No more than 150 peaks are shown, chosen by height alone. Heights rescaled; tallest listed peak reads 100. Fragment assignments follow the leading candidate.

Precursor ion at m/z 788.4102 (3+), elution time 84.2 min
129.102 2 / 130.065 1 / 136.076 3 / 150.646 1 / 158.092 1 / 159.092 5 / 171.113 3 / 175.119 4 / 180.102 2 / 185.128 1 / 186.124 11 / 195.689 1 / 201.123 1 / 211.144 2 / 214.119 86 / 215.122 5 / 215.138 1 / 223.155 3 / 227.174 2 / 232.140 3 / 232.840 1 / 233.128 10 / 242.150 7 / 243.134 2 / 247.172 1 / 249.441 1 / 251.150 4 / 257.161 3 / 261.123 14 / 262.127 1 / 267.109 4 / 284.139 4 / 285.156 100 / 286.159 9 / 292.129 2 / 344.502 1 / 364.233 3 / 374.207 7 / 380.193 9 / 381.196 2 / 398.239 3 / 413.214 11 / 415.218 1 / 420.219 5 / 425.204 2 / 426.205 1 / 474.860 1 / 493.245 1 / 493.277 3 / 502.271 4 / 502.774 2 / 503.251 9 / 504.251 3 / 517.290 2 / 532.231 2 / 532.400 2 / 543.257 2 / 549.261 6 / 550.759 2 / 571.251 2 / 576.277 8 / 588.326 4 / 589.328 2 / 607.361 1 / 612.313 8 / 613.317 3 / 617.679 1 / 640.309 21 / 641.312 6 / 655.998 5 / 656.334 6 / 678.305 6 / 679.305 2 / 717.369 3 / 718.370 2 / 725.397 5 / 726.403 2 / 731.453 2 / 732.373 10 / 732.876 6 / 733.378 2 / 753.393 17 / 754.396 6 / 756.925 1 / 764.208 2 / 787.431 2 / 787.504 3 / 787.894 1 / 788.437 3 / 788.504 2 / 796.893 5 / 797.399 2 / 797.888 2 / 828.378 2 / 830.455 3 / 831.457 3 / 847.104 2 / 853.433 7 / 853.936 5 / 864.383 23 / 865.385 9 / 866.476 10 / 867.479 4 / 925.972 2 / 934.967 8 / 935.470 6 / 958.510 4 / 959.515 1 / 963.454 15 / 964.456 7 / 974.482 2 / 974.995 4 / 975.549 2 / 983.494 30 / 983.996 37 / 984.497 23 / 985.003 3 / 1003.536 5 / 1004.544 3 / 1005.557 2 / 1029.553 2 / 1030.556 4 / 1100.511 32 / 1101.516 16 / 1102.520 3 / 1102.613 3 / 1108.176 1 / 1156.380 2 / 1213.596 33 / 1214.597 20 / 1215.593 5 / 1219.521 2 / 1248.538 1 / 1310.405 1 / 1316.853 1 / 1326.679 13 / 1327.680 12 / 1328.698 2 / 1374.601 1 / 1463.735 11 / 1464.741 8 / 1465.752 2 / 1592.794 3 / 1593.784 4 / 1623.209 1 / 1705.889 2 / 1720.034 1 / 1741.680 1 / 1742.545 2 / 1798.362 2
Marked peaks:
- immonium Y, 136.08
- y1-17, 158.09
- immonium W, 159.09
- y1, 175.12
- internal LA, 185.13
- a2, 186.12
- internal IP, 211.14
- b2, 214.12
- b2 isotope, 215.12
- internal LE-28, 215.14
- internal HI-28, 223.16
- internal II, 227.17
- internal PY-28, 233.13
- internal LE, 243.13
- internal HI, 251.15
- a3, 257.16
- internal PY, 261.12
- internal PY isotope, 262.13
- internal EH, 267.11
- b3, 285.16
- b3 isotope, 286.16
- internal HII, 364.23
- internal IPY, 374.21
- internal LEH, 380.19
- internal LEH isotope, 381.20
- b4, 398.24
- y4, 420.22
- internal LEHI, 493.28
- internal PYLE, 503.25
- internal PYLE isotope, 504.25
- y5-17, 532.23
- internal YLEH, 543.26
- y5, 549.26
- y9^2+, 550.76
- internal PYLEH, 640.31
- internal PYLEH isotope, 641.31
- y6, 678.31
- y6 isotope, 679.31
- y18^3+, 717.37
- y12^2+, 732.37
- y12^2+ isotope, 732.88
- y12^2+ 2nd isotope, 733.38
- internal PYLEHI, 753.39
- internal PYLEHI isotope, 754.40
- y13^2+, 796.89
- y13^2+ isotope, 797.40
- y14^2+, 853.43
- y14^2+ isotope, 853.94
- y7, 864.38
- y7 isotope, 865.39
- y15^2+, 934.97
- y15^2+ isotope, 935.47
- y8, 963.45
- y8 isotope, 964.46
- y16-18^2+, 974.48
- y16^2+, 983.49
- y16^2+ isotope, 984.00
- y16^2+ 2nd isotope, 984.50
- y16^2+ 3rd isotope, 985.00
- y9, 1100.51
- y9 isotope, 1101.52
- y9 2nd isotope, 1102.52
- y10, 1213.60
- y10 isotope, 1214.60
- y10 2nd isotope, 1215.59
- y11, 1326.68
- y11 isotope, 1327.68
- y12, 1463.74
- y12 isotope, 1464.74
- y12 2nd isotope, 1465.75
- y13, 1592.79
- y13 isotope, 1593.78
Likeliest peptide: (carb)-GLAIPYLEHIIHVWEETGSR, firm
PTMs: carbamylation on the N-terminus
Mass error: +0.8 ppm
Share of listed intensity explained: 78%
Bond coverage: 16 of 19
From protein: Vam6/Vps39-like protein (VPS39, Q96JC1)
Position in protein: 598-617
Taxon: Homo sapiens
Order taken from the database: G1-L2, T17-S19

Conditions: The sample derives from Homo sapiens. Recorded for this sample: clinical group: histologically normal; time: adult; material: monocytes; extract: basic reversed-phase peptide fractionation; method: basic reversed-phase fractionation, LTQ Orbitrap Elite; fraction: 05. The proteins had been digested by trypsin. These are HCD spectra.